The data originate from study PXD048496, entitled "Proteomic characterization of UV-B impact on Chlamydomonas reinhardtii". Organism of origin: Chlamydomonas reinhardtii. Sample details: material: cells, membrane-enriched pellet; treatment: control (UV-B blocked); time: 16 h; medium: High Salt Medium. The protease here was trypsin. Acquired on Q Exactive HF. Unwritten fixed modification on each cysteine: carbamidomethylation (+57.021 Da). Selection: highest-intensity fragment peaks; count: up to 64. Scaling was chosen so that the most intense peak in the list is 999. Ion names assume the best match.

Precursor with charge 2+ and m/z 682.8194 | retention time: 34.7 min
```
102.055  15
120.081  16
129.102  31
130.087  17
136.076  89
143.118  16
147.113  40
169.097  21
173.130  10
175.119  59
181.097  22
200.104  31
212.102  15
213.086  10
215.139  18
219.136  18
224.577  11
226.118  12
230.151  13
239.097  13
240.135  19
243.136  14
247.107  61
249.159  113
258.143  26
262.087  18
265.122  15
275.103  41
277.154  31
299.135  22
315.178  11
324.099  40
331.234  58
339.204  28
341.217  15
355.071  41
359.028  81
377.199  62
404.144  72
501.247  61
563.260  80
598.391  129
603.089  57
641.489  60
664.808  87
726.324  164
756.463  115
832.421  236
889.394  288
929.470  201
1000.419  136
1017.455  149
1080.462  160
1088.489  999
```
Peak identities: 175.12 is y1, 377.20 is y3, 563.26 is y5, 726.32 is y6, 889.39 is y7, 1017.46 is y8, 1088.49 is y9, 277.15 is b2, 1000.42 is y8-NH3, 249.16 is a2, 200.10 is int(AQ), 136.08 is imm. Y
Candidate: YIAQYYADMAR - 0.99
Modifications: none; Elemental formula: C62H89N15O18S; Monoisotopic mass: 1363.6231 Da; Intensity explained: 53%; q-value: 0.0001; Protein: Uncharacterized protein (CHLRE_03g157700v5, A8J7H8); Residues: 60-70; Species: Chlamydomonas reinhardtii; Precursor neutral mass: 1363.624 Da